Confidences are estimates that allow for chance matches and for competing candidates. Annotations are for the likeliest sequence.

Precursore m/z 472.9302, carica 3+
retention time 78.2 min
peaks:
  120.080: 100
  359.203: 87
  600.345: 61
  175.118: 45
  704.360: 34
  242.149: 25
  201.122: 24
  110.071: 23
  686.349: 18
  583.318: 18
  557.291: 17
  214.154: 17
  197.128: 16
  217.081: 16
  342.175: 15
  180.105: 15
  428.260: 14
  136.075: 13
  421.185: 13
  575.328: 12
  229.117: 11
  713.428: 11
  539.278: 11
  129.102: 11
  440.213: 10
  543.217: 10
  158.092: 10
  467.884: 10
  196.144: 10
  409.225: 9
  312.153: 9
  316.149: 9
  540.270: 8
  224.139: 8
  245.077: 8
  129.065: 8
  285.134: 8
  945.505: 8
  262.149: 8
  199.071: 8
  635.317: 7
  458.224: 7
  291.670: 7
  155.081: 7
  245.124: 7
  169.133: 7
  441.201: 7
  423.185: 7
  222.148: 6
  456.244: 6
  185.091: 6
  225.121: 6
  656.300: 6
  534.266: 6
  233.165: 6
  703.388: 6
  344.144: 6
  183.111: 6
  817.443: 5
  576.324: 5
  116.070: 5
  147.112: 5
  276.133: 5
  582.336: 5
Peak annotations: 175.118 = y1 | 262.149 = y2 | 359.203 = y3 | 180.105 = y3^2 | 600.345 = y5 | 713.428 = y6 | 242.149 = b2 | 458.224 = b4 | 557.291 = b5 | 704.360 = b6 | 817.443 = b7 | 945.505 = b8 | 158.092 = y1-NH3 | 245.124 = y2-NH3 | 342.175 = y3-NH3 | 582.336 = y5-H2O | 583.318 = y5-NH3 | 291.670 = y5-H2O^2 | 224.139 = b2-H2O | 225.121 = b2-NH3 | 312.153 = b3-NH3 | 440.213 = b4-H2O | 441.201 = b4-NH3 | 539.278 = b5-H2O | 540.270 = b5-NH3 | 686.349 = b6-H2O | 214.154 = a2 | 183.111 = internal LS-H2O | 185.091 = internal PS | 199.071 = internal SE-H2O | 201.122 = internal LS | 217.081 = internal SE | 229.117 = internal EV | 316.149 = internal SEV | 120.080 = imm F
ID: QLSEVFIQLPSR 0.99
Mods: none
Precursor error: -6.0 ppm
Explained intensity: 72%
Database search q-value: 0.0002
Measured neutral mass: 1415.769 Da
Stretches of unproven order: Q1-L2, S3-E4

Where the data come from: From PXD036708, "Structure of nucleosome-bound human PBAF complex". Source organism: Homo sapiens. Recorded for this sample: strain: Expi293F; material: purified recombinant PBAF complex bound to acetylated nucleosome; treatment: DSS cross-linking with ADP-BeF3. Protease for the digest: trypsin. Instrument and fragmentation method: Q Exactive, HCD.